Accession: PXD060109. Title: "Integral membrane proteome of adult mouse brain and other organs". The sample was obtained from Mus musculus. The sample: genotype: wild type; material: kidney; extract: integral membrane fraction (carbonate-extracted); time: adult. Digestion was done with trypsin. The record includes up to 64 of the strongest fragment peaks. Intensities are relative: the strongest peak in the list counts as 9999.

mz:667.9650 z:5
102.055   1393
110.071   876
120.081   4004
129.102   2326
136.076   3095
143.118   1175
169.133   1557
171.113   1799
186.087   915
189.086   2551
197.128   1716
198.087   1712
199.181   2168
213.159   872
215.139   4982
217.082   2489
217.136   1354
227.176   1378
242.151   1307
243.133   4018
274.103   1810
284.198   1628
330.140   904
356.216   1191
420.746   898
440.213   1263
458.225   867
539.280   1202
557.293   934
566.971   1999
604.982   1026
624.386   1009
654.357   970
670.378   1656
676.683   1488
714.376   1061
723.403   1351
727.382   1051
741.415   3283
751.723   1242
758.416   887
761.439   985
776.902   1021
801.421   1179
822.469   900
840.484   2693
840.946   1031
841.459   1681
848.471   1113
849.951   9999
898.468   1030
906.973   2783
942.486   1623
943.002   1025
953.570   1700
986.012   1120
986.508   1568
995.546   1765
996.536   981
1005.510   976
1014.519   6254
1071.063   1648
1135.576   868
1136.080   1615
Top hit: SEGLAVLAVLIEIGSANPSYDKIFSHLQHVK
Est. probability: 0.99
Modifications: none
Formula: C152H243N39O45
Theoretical neutral mass: 3334.7925 Da
Precursor mass error: -1.2 ppm
Bond coverage: 20 of 30
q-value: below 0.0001
Observed mass: 3334.789 Da
Explained peaks: imm E = 102.06, imm H = 110.07, imm F = 120.08, y1-H2O = 129.10, imm Y = 136.08, internal GL-CO = 143.12, internal GL = 171.11, internal AN = 186.09, a2 = 189.09, internal LI-CO = 199.18, internal VL = 213.16, internal IE-CO = 215.14, b2 = 217.08, internal LI = 227.18, internal LQ = 242.15, internal IE = 243.13, b3 = 274.10, internal LAV = 284.20, internal GSAN = 330.14, internal LIE = 356.22, b5-H2O = 440.21, b5 = 458.23, b6-H2O = 539.28, b6 = 557.29, y14^3+ = 566.97, y15^3+ = 604.98, y5 = 624.39, b7 = 670.38, y18^3+ = 676.68, y19^3+ = 714.38, b8-H2O = 723.40, b8 = 741.42, y6 = 761.44, y13^2+ = 801.42, b9-H2O = 822.47, b9 = 840.48, y14-H2O^2+ = 840.95, y7 = 848.47, y14^2+ = 849.95, y15-NH3^2+ = 898.47, y15^2+ = 906.97, y16^2+ = 942.49, b10 = 953.57, y17^2+ = 986.01, y17^2+ M+1 = 986.51, y8 = 995.55, y18-H2O^2+ = 1005.51, y18^2+ = 1014.52, y19^2+ = 1071.06, y20^2+ = 1135.58, y20^2+ M+1 = 1136.08